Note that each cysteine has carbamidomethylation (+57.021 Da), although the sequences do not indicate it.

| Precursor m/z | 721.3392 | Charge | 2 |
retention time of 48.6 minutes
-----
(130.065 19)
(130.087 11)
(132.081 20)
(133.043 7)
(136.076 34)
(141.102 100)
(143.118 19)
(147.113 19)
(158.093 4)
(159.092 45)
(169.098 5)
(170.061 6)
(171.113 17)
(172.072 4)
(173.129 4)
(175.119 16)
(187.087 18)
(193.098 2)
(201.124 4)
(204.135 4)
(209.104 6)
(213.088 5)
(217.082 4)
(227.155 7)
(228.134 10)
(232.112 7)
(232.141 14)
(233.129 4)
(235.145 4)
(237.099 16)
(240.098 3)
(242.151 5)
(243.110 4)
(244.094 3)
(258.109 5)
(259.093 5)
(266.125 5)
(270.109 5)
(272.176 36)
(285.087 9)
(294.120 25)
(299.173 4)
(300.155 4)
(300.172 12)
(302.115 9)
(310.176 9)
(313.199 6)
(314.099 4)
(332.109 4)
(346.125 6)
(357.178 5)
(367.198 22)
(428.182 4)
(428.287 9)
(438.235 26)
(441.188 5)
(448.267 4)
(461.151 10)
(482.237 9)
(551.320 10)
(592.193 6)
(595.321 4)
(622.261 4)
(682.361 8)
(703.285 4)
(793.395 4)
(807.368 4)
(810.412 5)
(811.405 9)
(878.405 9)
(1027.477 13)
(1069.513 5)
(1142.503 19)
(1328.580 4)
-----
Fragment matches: y1 at 147.113, y2 at 310.176, y3 at 367.198, y4 at 438.235, y5 at 551.320, y6 at 682.361, y7 at 811.405, y9 at 1027.477, y10 at 1142.503, y11 at 1328.580, b2 at 300.172, y1-NH3 at 130.087, y7-H2O at 793.395, a2 at 272.176, LAG internal at 242.151, DSE-H2O internal at 314.099, DSE internal at 332.109, SEE internal at 346.125, DSEE internal at 461.151, imm. Y at 136.076, imm. W at 159.092
Proposed peptide: IWDSEEMLAGYK (99%)
Theoretical neutral mass: 1440.6595 Da | Share of listed intensity explained: 39% | Bond coverage: 10 of 11 | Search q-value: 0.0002 | Neutral mass: 1440.664 Da

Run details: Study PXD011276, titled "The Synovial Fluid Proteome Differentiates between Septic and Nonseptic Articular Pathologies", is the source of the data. Organism(s): Equus caballus. Recorded for this sample: material: synovial fluid; health: healthy; collection: post mortem, abattoir; extract: ProteoMiner low-abundance protein enrichment, on-bead tryptic digest. The sample was digested using trypsin. Source instrument: Q Exactive.